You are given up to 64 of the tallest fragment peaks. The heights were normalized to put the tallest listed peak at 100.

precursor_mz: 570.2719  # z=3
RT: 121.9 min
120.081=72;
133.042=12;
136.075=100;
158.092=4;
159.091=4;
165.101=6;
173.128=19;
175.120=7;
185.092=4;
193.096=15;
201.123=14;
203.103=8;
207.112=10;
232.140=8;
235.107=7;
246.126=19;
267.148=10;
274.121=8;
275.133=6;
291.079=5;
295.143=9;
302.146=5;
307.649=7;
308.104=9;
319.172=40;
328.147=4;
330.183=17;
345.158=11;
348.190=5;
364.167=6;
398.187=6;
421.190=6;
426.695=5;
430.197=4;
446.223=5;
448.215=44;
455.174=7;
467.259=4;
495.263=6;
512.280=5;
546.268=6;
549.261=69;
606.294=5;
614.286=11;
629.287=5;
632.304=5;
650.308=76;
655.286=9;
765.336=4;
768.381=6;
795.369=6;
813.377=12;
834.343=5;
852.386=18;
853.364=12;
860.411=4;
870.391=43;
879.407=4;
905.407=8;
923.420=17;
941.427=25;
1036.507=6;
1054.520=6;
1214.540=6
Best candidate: LSFFC[+57.0215]LAGYTTESGR
Confidence: 99%
Formula: C76H113N19O24S
Calculated mass: 1707.7927 Da
Precursor error: +0.7 ppm
Matched intensity: 88%
Bond coverage: 13 of 14
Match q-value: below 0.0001
Species: Homo sapiens
Order not fixed by the main ion series: L1-S2
Ions assigned: 175.120 is y1, 232.140 is y2, 319.172 is y3, 448.215 is y4, 549.261 is y5, 275.133 is y5++, 650.308 is y6, 813.377 is y7, 870.391 is y8, 941.427 is y9, 1054.520 is y10, 1214.540 is y11, 201.123 is b2, 348.190 is b3, 495.263 is b4, 655.286 is b5, 768.381 is b6, 158.092 is y1-NH3, 302.146 is y3-NH3, 430.197 is y4-H2O, 632.304 is y6-H2O, 795.369 is y7-H2O, 398.187 is y7-H2O++, 852.386 is y8-H2O, 853.364 is y8-NH3, 426.695 is y8-H2O++, 923.420 is y9-H2O, 1036.507 is y10-H2O, 330.183 is b3-H2O, 173.128 is a2, 185.092 is TT-H2O internal, 203.103 is TT internal, 207.112 is SF-CO internal, 235.107 is SF internal, 246.126 is C[+57.0215]L-CO internal, 267.148 is FF-CO internal, 274.121 is C[+57.0215]L internal, 295.143 is FF internal, 308.104 is FC[+57.0215] internal, 345.158 is C[+57.0215]LA internal, 421.190 is FC[+57.0215]L internal, 455.174 is FFC[+57.0215] internal, 120.081 is imm. F, 133.042 is imm. C(cam), 136.075 is imm. Y

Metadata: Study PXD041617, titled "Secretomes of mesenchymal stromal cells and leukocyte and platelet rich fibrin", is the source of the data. Sampled organism(s): Homo sapiens. Sample details: material: L-PRF conditioned medium; extract: conditioned medium, 3 kDa ultrafiltration. The protease here was trypsin. Measured on LTQ Orbitrap Elite (HCD).